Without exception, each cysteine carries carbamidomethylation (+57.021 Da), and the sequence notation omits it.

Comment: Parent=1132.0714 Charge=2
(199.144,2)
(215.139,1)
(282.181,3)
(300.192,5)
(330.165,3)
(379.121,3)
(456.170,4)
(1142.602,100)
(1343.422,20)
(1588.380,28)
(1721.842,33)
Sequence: VVTIDSYEDVPENDEVALKK
Match confidence: uncertain, 60%
Interpreted peaks: {"199.144": "b2", "215.139": "internal TI", "282.181": "b3-H2O", "300.192": "b3", "330.165": "internal TID", "456.170": "internal PEND", "1142.602": "y10"}

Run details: Sampled organism(s): Chlamydomonas reinhardtii. Experimental condition: material: cells, membrane-enriched pellet; treatment: UV-B; time: 16 h; medium: High Salt Medium. The enzyme used for digestion was trypsin. Spectrometer: Q Exactive HF.